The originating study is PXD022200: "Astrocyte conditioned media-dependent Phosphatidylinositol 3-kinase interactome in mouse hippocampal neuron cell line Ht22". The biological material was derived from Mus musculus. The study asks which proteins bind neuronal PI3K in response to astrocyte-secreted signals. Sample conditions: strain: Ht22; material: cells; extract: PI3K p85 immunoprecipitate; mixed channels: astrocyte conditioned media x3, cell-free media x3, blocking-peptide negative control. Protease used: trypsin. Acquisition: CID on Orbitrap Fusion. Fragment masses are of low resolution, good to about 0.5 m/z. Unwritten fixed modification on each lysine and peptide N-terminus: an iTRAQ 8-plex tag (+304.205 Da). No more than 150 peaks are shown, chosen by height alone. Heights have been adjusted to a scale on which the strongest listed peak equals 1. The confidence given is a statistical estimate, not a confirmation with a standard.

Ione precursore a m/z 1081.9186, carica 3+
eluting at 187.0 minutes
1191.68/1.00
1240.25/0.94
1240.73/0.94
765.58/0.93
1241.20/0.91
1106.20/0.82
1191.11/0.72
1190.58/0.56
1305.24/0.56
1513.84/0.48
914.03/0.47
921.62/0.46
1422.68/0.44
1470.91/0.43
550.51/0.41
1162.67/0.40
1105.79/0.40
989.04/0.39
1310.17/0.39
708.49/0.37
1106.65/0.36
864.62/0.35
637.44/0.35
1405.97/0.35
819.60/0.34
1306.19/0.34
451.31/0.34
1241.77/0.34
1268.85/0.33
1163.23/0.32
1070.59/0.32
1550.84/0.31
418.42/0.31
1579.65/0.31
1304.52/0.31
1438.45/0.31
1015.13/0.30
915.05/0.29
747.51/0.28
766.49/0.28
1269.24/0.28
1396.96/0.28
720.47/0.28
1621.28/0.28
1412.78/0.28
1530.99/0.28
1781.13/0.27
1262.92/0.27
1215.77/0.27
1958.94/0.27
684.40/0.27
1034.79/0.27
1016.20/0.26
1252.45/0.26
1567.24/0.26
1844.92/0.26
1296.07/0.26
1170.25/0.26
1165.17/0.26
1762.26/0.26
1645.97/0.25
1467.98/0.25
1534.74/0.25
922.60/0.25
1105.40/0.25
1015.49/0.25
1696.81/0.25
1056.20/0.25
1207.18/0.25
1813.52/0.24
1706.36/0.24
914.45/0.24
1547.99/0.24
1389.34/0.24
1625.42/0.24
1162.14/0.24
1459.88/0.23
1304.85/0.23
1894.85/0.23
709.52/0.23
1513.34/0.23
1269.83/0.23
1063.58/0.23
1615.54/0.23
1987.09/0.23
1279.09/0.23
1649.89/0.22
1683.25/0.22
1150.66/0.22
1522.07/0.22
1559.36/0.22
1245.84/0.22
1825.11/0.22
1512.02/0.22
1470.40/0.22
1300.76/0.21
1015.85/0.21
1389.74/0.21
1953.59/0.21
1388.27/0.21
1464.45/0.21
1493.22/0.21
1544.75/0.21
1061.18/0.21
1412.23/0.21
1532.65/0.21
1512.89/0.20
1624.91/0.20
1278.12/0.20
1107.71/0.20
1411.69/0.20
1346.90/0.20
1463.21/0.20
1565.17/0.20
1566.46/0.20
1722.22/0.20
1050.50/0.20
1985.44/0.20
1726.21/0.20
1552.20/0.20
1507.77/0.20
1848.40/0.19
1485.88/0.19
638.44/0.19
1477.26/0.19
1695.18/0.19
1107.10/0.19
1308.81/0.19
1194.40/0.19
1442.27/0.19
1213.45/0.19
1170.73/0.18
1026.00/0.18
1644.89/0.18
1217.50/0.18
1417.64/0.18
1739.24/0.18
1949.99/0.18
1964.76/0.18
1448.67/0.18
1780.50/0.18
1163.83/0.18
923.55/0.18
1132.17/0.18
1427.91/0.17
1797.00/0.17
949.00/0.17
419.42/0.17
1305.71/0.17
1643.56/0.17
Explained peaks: 418.42 (b1), 451.31 (y1), 550.51 (y2), 637.44 (y3), 638.44 (y3 13C), 708.49 (y4), 747.51 (y5-H2O), 765.58 (y5), 766.49 (y5 13C), 864.62 (y6), 914.03 (b14-H2O 2+), 921.62 (y7), 922.60 (y7 13C), 1034.79 (y8), 1105.79 (y9), 1162.14 (b18 2+), 1190.58 (b19 2+), 1240.25 (b20 2+), 1268.85 (y10), 1304.52 (b22 2+), 1644.89 (b12)
Rank 1: LPSFSSSYTELQSIMYALGVGASVK
P(correct): 0.90
Mods: only the fixed ones; Calculated mass: 3242.7358 Da; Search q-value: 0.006; Order not shown by the fragments: P2-Q12, S13-M15